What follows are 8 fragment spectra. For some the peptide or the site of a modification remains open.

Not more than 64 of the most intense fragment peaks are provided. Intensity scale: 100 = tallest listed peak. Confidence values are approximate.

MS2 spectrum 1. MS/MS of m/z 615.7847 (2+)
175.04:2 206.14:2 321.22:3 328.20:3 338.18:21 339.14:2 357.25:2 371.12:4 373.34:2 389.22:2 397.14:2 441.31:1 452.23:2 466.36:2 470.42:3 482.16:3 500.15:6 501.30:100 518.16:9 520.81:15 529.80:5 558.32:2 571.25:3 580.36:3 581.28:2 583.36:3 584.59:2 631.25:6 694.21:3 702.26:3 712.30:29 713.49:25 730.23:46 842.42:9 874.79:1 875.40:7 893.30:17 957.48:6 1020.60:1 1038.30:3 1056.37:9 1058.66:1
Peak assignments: y3 at 501.30 | b7 at 730.23 | b7-H2O at 712.30 | y2 at 338.18 | b8 at 893.30 | y8-H2O^2 at 520.81 | y6 at 842.42 | b5 at 518.16 | b9 at 1056.37 | b8-H2O at 875.40 | y7 at 957.48 | b5-H2O at 500.15 | b6 at 631.25 | y8^2 at 529.80 | b4-H2O at 371.12 | y7-H2O^2 at 470.42 | y4-NH3 at 583.36 | a7 at 702.26 | b9-H2O at 1038.30 | y2-NH3 at 321.22
Interpretation: GN[Deamidated]TDELVYYR, 98%
Elemental formula: C54H79N13O20; Theoretical neutral mass: 1229.5564 Da; Share of listed intensity explained: 82%; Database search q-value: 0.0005; Organism: Bacillus subtilis; Measured neutral mass: 1229.555 Da

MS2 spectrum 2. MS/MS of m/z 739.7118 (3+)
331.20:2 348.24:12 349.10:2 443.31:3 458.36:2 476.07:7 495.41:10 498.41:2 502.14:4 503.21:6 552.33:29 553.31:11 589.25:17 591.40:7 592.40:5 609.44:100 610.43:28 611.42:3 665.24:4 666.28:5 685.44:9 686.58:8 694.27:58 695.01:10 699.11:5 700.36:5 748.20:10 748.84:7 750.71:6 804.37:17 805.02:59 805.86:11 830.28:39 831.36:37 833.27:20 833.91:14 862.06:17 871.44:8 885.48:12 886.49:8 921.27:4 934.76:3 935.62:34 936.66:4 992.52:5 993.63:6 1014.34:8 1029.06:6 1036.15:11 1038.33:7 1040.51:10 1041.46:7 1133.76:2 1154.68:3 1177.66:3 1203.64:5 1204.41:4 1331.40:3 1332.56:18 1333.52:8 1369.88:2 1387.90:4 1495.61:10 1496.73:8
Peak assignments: y6 at 609.44 | b14^2 at 805.02 | y12^2 at 694.27 | b8 at 830.28 | b17^2 at 935.62 | y5 at 552.33 | y6 isotope at 610.43 | b15^2 at 833.27 | b12 at 1332.56 | b16^2 at 862.06 | b6 or y10^2 at 589.25 | y3 at 348.24 | y8 at 885.48 | b19^2 at 1036.15 | y5 isotope at 553.31 | b10 at 1040.51 | b13 at 1495.61 | y4 at 495.41 | b13^2 at 748.20 | y12-H2O^2 at 685.44 | b12 isotope at 1333.52 | b13 isotope at 1496.73 | y15^2 at 871.44 | y9 at 1014.34 | y8 isotope at 886.49 | b5 at 476.07 | y6-H2O at 591.40 | y18^2 at 1038.33 | b10 isotope at 1041.46 | y18-H2O^2 at 1029.06 | y17-H2O^2 at 993.63 | b7-NH3 at 700.36 | b11 at 1203.64 | b18^2 at 992.52 | y10 at 1177.66 | y8^2 at 443.31 | y3-NH3 at 331.20
Interpretation: AAADFLQIPLYQ[Deamidated]YLGGFNSK, 98%
Elemental formula: C105H153N23O30; Theoretical neutral mass: 2216.1154 Da; Share of listed intensity explained: 78%; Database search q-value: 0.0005; Organism: Bacillus subtilis; Measured neutral mass: 2216.114 Da

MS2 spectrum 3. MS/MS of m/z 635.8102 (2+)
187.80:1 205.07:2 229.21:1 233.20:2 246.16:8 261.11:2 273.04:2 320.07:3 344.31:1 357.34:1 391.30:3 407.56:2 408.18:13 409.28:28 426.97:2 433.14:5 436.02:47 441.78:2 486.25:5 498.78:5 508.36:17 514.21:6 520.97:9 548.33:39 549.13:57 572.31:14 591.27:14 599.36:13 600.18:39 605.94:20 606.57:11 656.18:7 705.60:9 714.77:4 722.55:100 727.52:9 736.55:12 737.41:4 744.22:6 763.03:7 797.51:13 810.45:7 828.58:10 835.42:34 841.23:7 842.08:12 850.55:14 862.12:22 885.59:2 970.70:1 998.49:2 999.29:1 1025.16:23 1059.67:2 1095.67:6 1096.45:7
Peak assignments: y6 at 722.55 | b4 at 549.13 | b3 at 436.02 | y9^2 at 548.33 | y7 at 835.42 | y3 at 409.28 | b7 at 862.12 | y4 at 508.36 | a3 at 408.18 | y2 at 246.16 | b9 at 1096.45 | y9 at 1095.67 | y3-H2O at 391.30
Interpretation: [Formyl]-M[Oxidation]PYIVDVYAR, 90%
Elemental formula: C58H87N13O17S; Theoretical neutral mass: 1269.6064 Da; Share of listed intensity explained: 55%; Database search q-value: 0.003; Organism: Bacillus subtilis; Measured neutral mass: 1269.606 Da

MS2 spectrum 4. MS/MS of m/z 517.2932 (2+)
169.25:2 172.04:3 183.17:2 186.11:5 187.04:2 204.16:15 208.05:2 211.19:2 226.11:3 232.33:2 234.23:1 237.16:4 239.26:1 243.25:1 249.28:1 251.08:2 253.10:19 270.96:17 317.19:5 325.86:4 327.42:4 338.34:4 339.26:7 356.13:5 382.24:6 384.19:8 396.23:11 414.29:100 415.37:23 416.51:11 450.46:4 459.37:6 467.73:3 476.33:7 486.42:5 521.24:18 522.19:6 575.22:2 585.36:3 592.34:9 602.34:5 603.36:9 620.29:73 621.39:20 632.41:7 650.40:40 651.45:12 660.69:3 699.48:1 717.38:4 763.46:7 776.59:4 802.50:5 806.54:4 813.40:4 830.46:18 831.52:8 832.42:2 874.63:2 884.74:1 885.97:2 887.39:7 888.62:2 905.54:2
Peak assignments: y4 at 414.29 | b6 at 620.29 | y6 at 650.40 | y4 isotope at 415.37 | b6 isotope at 621.39 | b3-H2O at 253.10 | b5 at 521.24 | b8 at 830.46 | b3 at 270.96 | y2 at 204.16 | y6 isotope at 651.45 | y4-H2O at 396.23 | b6-NH3 at 603.36 | a6 at 592.34 | b8 isotope at 831.52 | b4 at 384.19 | y6-H2O at 632.41 | b9 at 887.39 | y7 at 763.46 | y7^2 at 382.24 | b5 isotope at 522.19 | y2-H2O at 186.11 | b6-H2O at 602.34 | a4 at 356.13 | y3 at 317.19 | b8-NH3 at 813.40 | b7 at 717.38 | y9^2 at 467.73
Interpretation: [Formyl]-AGNIHVPIGK, 90%
Elemental formula: C46H76N14O13; Theoretical neutral mass: 1032.5716 Da; Share of listed intensity explained: 80%; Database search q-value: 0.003; Organism: Bacillus subtilis; Measured neutral mass: 1032.572 Da

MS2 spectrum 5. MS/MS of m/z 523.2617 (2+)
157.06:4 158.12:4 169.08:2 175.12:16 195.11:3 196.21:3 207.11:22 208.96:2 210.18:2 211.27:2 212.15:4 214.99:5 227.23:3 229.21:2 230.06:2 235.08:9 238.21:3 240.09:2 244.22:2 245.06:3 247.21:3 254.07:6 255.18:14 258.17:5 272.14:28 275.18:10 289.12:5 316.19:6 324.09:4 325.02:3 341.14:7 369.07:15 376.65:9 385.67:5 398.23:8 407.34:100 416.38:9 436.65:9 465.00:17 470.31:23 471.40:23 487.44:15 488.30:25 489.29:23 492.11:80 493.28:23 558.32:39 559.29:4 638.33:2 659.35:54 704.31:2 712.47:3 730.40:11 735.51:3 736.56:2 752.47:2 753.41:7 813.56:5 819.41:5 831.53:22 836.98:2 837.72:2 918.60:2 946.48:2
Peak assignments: y8-H2O^2 at 407.34 | y6 at 659.35 | y5 at 558.32 | b5 at 488.30 | b5-H2O at 470.31 | y8 at 831.53 | b4-H2O at 369.07 | y7 at 730.40 | y2 at 275.18 | y8^2 at 416.38 | b8-H2O at 753.41 | b3 at 316.19 | b2 at 214.99 | y2-NH3 at 258.17 | y5 isotope at 559.29 | y7-H2O at 712.47 | y9 at 946.48 | b7-H2O at 638.33
Interpretation: VDTATPAN[Deamidated]QK, 65%; else VDTATPANQ[Deamidated]K, 30%
Same sequence; the site is what is uncertain.
Organism: Bacillus subtilis; Measured neutral mass: 1044.509 Da

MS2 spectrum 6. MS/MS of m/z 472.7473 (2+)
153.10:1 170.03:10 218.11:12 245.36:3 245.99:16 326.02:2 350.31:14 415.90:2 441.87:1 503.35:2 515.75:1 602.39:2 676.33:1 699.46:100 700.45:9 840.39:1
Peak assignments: y6 at 699.46 | b2 at 245.99 | y6^2 at 350.31 | a2 at 218.11 | y6 isotope at 700.45
Interpretation: NMPVENIK, 99%
Elemental formula: C40H69N11O13S; Theoretical neutral mass: 943.4797 Da; Share of listed intensity explained: 85%; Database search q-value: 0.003; Organism: Bacillus subtilis; Measured neutral mass: 943.480 Da

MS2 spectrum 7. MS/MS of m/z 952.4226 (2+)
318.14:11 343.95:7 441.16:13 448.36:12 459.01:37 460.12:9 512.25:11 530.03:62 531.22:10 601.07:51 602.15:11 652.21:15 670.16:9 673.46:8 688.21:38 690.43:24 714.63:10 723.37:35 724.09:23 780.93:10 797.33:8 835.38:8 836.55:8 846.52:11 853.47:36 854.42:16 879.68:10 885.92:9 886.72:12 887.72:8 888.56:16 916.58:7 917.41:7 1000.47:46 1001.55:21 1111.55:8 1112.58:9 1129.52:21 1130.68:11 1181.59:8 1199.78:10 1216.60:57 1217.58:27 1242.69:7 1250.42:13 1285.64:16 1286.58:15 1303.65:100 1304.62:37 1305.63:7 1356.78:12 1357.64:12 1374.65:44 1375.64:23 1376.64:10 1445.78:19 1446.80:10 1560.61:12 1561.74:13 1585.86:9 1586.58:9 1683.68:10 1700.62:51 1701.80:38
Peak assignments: y11 at 1303.65 | b5 at 530.03 | y10 at 1216.60 | b6 at 601.07 | b15 at 1700.62 | y8 at 1000.47 | y12 at 1374.65 | b7 at 688.21 | b15 isotope at 1701.80 | y11 isotope at 1304.62 | b4 at 459.01 | y7 at 853.47 | y13^2 at 723.37 | y10 isotope at 1217.58 | y6 at 690.43 | y12 isotope at 1375.64 | y9 at 1129.52 | y8 isotope at 1001.55 | y13 at 1445.78 | y7 isotope at 854.42 | y11-H2O at 1285.64 | y11^2 at 652.21 | y11-H2O isotope at 1286.58 | b4-H2O at 441.16 | y14 isotope at 1561.74 | y14 at 1560.61 | y4 at 448.36 | y15^2 at 846.52 | y9 isotope at 1130.68 | b6 isotope at 602.15 | b5-H2O at 512.25 | b5 isotope at 531.22 | b15-NH3 at 1683.68 | y14^2 at 780.93 | y13 isotope at 1446.80 | b14 at 1585.86 | y9-NH3 at 1112.58 | b7-H2O at 670.16 | b4 isotope at 460.12 | y9-H2O at 1111.55 | y7-H2O at 835.38 | b3 at 343.95
Interpretation: [Formyl]-LAMDAASSEFYNKEDGK, 90%
Elemental formula: C81H122N20O31S; Theoretical neutral mass: 1902.8306 Da; Share of listed intensity explained: 82%; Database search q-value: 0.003; Organism: Bacillus subtilis; Measured neutral mass: 1902.831 Da

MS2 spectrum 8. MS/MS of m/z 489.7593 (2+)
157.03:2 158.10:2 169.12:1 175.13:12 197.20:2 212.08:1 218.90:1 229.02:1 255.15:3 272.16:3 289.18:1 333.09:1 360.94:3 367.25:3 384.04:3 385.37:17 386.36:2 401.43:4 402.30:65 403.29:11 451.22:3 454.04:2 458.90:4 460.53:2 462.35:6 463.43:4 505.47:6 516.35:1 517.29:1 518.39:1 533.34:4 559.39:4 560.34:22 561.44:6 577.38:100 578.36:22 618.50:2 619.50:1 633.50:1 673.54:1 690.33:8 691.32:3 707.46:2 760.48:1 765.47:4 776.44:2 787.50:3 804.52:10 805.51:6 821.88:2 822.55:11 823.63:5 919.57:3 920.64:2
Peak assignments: b5 at 577.38 | y3 at 402.30 | b5-NH3 at 560.34 | b5 isotope at 578.36 | y3-NH3 at 385.37 | y1 at 175.13 | y7 at 822.55 | y3 isotope at 403.29 | b7 at 804.52 | b6 at 690.33 | b5-NH3 isotope at 561.44 | b4 at 462.35 | y7 isotope at 823.63 | b5-H2O at 559.39 | y6 at 765.47 | b7-NH3 at 787.50 | y2-NH3 at 272.16 | b6 isotope at 691.32 | y3-NH3 isotope at 386.36 | b2-NH3 at 197.20 | y5 at 618.50 | y5 isotope at 619.50
Interpretation: RGFTN[Deamidated]INR, 99%
Elemental formula: C41H67N15O13; Theoretical neutral mass: 977.5043 Da; Share of listed intensity explained: 81%; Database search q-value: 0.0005; Organism: Bacillus subtilis; Measured neutral mass: 977.504 Da

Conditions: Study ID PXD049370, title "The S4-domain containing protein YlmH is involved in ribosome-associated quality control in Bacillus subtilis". Sample from Bacillus subtilis subsp. subtilis str. 168. Enzyme: trypsin. Instrument = Q Exactive Plus. Expect fragment mass errors of up to 0.5 m/z.